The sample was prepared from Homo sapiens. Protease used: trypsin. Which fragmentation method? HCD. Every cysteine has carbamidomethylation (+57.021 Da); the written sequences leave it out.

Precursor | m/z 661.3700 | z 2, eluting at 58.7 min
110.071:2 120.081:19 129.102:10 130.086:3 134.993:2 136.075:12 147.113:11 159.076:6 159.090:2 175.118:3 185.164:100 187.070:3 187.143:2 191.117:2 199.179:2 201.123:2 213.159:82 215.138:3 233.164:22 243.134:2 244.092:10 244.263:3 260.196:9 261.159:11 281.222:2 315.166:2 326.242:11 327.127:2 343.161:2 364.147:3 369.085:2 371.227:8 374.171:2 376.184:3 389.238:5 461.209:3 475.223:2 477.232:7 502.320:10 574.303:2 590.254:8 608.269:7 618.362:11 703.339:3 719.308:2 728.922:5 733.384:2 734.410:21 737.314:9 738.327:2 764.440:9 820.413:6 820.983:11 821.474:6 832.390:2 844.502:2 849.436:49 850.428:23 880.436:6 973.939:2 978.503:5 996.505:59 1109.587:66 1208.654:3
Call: LVIFDTMLEIK
How sure: 90%
Close rivals: none in contention
Chemical formula: C62H104N12O17S
Calculated monoisotopic mass: 1320.7363 Da
Precursor error: -8.2 ppm
Share of listed intensity explained: 73%
Measured neutral mass: 1320.725 Da
Residues whose order the peaks leave open: T6-M7
Interpreted peaks: a2 at 185.164 | b2 at 213.159 | y9 at 1109.587 | y8 at 996.505 | y7 at 849.436 | int IF-CO at 233.164 | y6 at 734.410 | immonium F at 120.081 | y1 at 147.113 | int IF at 261.159 | b3 at 326.242 | y1-H2O at 129.102 | y4 at 502.320 | y2 at 260.196 | y3-H2O at 371.227 | int IFDT at 477.232 | y3 at 389.238 | y1-NH3 at 130.086 | int IFD at 376.184 | y10 at 1208.654 | int FDT at 364.147 | int LE-CO at 215.138 | int LE at 243.134 | int MLE at 374.171 | int TMLE at 475.223